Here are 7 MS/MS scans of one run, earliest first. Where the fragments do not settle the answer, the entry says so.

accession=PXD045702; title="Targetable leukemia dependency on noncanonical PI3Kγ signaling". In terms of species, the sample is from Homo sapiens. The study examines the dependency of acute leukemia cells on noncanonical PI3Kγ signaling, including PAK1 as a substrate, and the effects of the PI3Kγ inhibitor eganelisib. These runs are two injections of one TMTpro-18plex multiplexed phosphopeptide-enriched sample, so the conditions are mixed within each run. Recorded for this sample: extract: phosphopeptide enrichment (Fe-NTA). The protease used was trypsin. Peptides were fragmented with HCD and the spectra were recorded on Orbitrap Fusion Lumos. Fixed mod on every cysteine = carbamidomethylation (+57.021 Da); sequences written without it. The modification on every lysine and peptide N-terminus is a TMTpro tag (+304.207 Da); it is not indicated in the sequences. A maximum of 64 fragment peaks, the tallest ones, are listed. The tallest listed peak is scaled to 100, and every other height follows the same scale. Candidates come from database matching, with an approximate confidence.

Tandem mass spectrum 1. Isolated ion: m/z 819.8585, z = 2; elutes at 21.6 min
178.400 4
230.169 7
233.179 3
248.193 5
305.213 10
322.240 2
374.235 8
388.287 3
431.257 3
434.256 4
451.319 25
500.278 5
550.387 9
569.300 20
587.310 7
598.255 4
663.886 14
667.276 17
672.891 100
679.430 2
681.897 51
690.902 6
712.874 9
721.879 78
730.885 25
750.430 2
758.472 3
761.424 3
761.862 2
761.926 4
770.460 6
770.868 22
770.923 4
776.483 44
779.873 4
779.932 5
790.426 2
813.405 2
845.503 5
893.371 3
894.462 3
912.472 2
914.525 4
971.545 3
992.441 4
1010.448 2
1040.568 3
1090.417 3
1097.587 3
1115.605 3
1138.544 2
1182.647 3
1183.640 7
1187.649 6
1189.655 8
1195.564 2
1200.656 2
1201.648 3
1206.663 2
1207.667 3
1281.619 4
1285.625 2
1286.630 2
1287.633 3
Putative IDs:
1. S(ph)GS(ph)S(ph)PEVK (99%)
Calculated monoisotopic mass: 1637.7001 Da
Explained intensity: 21%
Peaks accounted for: 451.319 [y1], 550.387 [y2], 679.430 [y3], 776.483 [y4], 758.472 [y4-H2O], 845.503 [y5-H3PO4], 431.257 [b2-H3PO4], 598.255 [b3-H3PO4], 1090.417 [b7-H3PO4], 770.868 [prec-H3PO4²⁺], 305.213 [whole tag]

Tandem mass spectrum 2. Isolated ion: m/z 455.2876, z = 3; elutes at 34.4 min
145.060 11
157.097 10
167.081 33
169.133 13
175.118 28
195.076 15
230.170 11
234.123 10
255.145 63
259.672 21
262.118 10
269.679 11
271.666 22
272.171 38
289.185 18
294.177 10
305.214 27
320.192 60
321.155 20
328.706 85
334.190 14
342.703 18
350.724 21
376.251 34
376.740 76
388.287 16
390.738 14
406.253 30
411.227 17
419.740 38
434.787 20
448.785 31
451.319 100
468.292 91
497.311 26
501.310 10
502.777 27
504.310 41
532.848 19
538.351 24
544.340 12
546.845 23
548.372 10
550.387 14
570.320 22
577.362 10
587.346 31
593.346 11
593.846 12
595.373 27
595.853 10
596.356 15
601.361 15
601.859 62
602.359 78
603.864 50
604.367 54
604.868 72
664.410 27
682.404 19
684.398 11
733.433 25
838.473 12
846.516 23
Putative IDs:
1. GRLS(-h2o)PVPVPR (90%)
Calculated monoisotopic mass: 1362.8420 Da
Explained intensity: 27%
Peaks accounted for: 175.118 [y1], 272.171 [y2], 468.292 [y4], 664.410 [y6], 733.433 [y7], 846.516 [y8], 259.672 [b2²⁺], 350.724 [b4²⁺], 448.785 [b6²⁺], 497.311 [b7²⁺], 546.845 [b8²⁺], 595.373 [b9²⁺], 255.145 [y2-NH3], 501.310 [b2-NH3], 390.738 [b5-NH3²⁺], 305.214 [whole tag]

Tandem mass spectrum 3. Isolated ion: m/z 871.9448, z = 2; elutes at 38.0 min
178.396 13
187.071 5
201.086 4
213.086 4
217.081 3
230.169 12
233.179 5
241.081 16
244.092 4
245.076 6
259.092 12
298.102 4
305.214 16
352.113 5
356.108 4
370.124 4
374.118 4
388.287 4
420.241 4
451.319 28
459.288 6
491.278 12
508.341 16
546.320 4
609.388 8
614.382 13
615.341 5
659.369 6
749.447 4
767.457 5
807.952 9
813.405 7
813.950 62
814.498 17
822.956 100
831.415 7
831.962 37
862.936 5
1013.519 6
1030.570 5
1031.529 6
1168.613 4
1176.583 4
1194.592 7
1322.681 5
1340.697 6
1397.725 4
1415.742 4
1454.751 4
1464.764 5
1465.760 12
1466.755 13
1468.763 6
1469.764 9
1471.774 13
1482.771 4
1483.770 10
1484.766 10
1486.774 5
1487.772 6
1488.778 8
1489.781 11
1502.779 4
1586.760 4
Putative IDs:
1. PGSS(ph)TDSLYK (95%)
Calculated monoisotopic mass: 1741.8785 Da
Explained intensity: 33%
Peaks accounted for: 451.319 [y1], 614.382 [y2], 814.498 [y4], 1030.570 [y6], 459.288 [b2], 546.320 [b3], 615.341 [b4-H3PO4], 831.415 [b6-H3PO4], 1031.529 [b8-H3PO4], 1194.592 [b9-H3PO4], 822.956 [prec-H3PO4²⁺], 862.936 [prec-H2O²⁺], 305.214 [whole tag]

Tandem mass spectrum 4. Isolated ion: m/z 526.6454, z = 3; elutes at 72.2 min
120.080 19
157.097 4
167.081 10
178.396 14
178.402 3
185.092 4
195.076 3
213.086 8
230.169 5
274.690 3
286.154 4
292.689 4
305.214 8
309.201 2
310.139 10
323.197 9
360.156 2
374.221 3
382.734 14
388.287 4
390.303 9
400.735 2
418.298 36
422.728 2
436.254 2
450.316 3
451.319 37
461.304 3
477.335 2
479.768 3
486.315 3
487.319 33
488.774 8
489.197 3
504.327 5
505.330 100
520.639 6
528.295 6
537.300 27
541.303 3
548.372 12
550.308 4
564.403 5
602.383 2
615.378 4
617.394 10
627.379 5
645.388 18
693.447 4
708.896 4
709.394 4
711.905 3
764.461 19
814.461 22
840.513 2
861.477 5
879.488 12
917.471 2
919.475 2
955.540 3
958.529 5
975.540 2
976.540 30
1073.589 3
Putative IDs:
1. ISPKEEE(-h2o)R (45%)
2. ISPKE(-h2o)EER (15%)
3. ISPKEE(-h2o)ER (15%)
Peaks accounted for under the best match: 286.154 [y2], 976.540 [y5], 488.774 [y5²⁺], 1073.589 [y6], 537.300 [y6²⁺], 418.298 [b1], 505.330 [b2], 602.383 [b3], 958.529 [y5-H2O], 479.768 [y5-H2O²⁺], 528.295 [y6-H2O²⁺], 487.319 [b2-H2O], 390.303 [a1], 477.335 [a2], 520.639 [prec-H2O³⁺], 157.097 [int. SP-CO], 167.081 [int. SP-H2O], 185.092 [int. SP], 617.394 [int. SPK], 305.214 [whole tag]

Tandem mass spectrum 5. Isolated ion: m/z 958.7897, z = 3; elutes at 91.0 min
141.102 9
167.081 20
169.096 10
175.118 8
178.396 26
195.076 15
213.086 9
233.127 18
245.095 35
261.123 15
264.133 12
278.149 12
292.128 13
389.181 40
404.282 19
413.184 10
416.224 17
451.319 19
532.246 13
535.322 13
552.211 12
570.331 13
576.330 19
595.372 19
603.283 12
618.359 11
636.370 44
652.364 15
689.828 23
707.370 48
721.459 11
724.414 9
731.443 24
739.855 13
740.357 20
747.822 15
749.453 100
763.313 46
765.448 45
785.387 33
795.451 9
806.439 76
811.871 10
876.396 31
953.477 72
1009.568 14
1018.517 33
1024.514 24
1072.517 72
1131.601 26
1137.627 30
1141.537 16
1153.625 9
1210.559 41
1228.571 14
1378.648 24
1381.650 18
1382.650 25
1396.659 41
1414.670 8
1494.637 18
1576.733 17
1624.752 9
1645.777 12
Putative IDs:
1. AAEMVPDLPS(ph)PPMEAPAPASNPSGR selected as M+1 (99%)
Calculated monoisotopic mass: 2872.3461 Da
Explained intensity: 29%
Peaks accounted for: 175.118 [y1], 416.224 [y4], 785.387 [y8], 953.477 [y10], 1024.514 [y11], 1381.650 [y14], 739.855 [y15²⁺], 576.330 [b3], 707.370 [b4], 806.439 [b5], 1018.517 [b7], 1131.601 [b8], 740.357 [y15²⁺+i], 1382.650 [y14+i]

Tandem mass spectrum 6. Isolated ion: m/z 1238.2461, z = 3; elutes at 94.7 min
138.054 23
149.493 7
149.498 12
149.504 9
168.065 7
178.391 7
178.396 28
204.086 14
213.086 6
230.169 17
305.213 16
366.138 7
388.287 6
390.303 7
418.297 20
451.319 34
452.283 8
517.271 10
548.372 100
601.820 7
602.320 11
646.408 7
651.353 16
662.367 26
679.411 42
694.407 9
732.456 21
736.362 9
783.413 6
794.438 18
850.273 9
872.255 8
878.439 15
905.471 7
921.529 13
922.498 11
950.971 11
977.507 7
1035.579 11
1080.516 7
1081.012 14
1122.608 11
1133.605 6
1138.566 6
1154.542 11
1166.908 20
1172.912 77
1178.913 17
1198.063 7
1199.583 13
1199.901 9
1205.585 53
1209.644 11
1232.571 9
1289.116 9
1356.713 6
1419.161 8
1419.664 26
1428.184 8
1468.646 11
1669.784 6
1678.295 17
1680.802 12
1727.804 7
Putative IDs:
1. LEDSEVRS(ph)VASNQS(ph)EMEFSSLQDMPK selected as M+1 (50%)
2. LEDSEVRS(ph)VAS(ph)NQSEMEFSSLQDMPK selected as M+1 (40%)
Peaks accounted for under the best match: 451.319 [y1], 548.372 [y2], 679.411 [y3], 794.438 [y4], 922.498 [y5], 1035.579 [y6], 1122.608 [y7], 1209.644 [y8], 1356.713 [y9], 418.297 [b1], 662.367 [b3], 878.439 [b5], 977.507 [b6], 1133.605 [b7], 905.471 [y5-NH3], 601.820 [b8-H3PO4²⁺], 651.353 [b9-H3PO4²⁺], 390.303 [a1], 305.213 [whole tag], 602.320 [b8-H3PO4²⁺+i]

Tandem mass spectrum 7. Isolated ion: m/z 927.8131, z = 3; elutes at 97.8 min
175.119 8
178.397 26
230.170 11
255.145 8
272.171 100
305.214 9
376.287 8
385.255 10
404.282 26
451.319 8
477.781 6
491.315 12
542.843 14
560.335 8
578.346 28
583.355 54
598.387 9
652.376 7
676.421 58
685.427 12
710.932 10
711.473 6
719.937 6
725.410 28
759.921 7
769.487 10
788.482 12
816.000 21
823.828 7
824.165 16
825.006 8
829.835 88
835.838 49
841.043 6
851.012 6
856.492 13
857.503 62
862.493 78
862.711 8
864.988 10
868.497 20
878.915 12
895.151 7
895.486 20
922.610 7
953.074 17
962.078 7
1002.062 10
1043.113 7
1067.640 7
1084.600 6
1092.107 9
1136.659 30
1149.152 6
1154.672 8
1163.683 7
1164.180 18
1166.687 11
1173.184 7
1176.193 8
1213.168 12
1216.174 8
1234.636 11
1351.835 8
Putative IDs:
1. VSSPLS(ph)PLS(ph)PGIKS(ph)PTIPR (99%)
Calculated monoisotopic mass: 2780.4177 Da
Explained intensity: 46%
Peaks accounted for: 175.119 [y1], 272.171 [y2], 385.255 [y3], 583.355 [y5], 725.410 [y10²⁺], 404.282 [b1], 491.315 [b2], 578.346 [b3], 788.482 [b5], 255.145 [y2-NH3], 652.376 [y6-H3PO4], 542.843 [y7-H3PO4²⁺], 1351.835 [y10-H3PO4], 676.421 [y10-H3PO4²⁺], 759.921 [y11-H3PO4²⁺], 864.988 [y13-H3PO4²⁺], 560.335 [b3-H2O], 857.503 [b6-H3PO4], 1067.640 [b8-H3PO4], 1234.636 [b9-H3PO4], 376.287 [a1], 895.151 [prec-H3PO4³⁺], 305.214 [whole tag], 895.486 [prec-H3PO4³⁺+i]